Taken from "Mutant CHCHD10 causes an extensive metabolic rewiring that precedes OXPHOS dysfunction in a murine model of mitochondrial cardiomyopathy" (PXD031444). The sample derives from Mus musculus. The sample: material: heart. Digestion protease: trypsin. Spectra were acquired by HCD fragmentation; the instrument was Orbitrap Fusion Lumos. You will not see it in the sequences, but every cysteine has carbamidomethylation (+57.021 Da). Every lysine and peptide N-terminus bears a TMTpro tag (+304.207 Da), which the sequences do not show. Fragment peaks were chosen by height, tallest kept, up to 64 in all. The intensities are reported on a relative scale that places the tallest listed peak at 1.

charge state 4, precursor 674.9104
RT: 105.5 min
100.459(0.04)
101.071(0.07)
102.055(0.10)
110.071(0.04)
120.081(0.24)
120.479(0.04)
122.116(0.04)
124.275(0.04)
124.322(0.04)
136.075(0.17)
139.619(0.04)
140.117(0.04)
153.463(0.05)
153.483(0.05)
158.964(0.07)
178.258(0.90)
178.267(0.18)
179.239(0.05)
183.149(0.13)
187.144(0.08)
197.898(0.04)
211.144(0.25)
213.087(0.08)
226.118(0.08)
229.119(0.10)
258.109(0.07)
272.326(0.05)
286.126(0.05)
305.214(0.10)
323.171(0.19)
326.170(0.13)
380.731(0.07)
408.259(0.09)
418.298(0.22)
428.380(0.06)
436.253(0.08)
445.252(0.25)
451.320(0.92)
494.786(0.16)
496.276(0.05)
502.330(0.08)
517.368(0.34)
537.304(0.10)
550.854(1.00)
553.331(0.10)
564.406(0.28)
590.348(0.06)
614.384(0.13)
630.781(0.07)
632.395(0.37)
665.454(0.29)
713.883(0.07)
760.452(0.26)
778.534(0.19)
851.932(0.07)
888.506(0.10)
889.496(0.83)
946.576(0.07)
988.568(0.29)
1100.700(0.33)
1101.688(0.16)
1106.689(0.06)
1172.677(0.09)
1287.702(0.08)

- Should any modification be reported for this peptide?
  Yes, the peptide is modified: deamidation on N3.

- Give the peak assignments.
  101.071 imm Q, 102.055 imm E, 183.149 int(PL-CO), 211.144 int(PL), 213.087 int(DP), 226.118 int(PQ), 229.119 int(EV), 258.109 int(QE), 305.214 intact tag, 323.171 int(PPQ), 326.170 int(DPL), 418.298 b1, 436.253 int(PPQL), 451.320 y1, 502.330 y6 2+, 517.368 b2, 537.304 int(PPQLT), 550.854 y7 2+, 553.331 int(PQLTI), 564.406 y2, 614.384 b3-H2O, 632.395 b3, 665.454 y3, 760.452 b4, 778.534 y4, 889.496 b5, 988.568 b6, 1100.700 y7, 1172.677 b8, 1287.702 b9

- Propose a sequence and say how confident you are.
  LVN[+0.9840]QEVLADPLVPPQLTIK (high)

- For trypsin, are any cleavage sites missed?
  Zero.

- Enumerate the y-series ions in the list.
  y1, y2, y3, y4, y6 and y7.